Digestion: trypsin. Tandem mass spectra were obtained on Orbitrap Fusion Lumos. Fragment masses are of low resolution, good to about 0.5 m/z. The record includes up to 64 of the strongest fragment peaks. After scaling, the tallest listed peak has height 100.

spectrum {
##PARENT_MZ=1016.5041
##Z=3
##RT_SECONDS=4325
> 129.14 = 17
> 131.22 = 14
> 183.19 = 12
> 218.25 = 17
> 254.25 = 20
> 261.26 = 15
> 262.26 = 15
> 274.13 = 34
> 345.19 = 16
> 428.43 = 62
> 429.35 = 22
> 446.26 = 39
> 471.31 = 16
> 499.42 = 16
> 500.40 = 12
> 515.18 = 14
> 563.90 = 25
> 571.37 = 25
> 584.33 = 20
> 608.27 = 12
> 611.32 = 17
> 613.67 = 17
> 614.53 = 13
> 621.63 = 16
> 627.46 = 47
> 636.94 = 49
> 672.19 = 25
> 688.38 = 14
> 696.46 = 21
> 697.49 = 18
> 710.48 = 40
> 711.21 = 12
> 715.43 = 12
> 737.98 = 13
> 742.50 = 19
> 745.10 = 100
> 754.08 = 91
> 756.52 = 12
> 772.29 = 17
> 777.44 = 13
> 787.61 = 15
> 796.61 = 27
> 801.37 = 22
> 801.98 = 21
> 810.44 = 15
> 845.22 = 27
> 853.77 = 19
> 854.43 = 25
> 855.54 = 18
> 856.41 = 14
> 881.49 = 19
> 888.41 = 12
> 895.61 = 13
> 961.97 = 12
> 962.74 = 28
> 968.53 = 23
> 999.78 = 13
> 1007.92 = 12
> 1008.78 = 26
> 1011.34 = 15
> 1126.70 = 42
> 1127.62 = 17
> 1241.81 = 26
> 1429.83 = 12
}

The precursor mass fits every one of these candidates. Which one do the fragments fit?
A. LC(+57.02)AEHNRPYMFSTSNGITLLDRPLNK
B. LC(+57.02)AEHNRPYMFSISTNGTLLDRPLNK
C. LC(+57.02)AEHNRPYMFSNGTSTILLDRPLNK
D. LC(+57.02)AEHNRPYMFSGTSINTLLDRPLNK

Answer: B
The number of matched b and y ions is 17 for A, 21 for B, 18 for C and 17 for D.

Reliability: 90%
Ion assignments: {"261.26": "y2+", "131.22": "y2++", "471.31": "y4+", "627.46": "y5+", "742.50": "y6+", "428.43": "y7++", "968.53": "y8+", "1126.70": "y10+", "888.41": "y16++", "274.13": "b2+", "345.19": "b3+", "611.32": "b5+", "881.49": "b7+", "571.37": "b9++", "636.94": "b10++", "710.48": "b11++", "754.08": "b12++", "810.44": "b13++", "129.14": "y1-H2O+", "801.37": "b13-H2O++", "895.61": "b15-H2O++", "446.26": "a4+", "563.90": "y10++ or b14-H2O+++", "1127.62": "y10+ isotope"}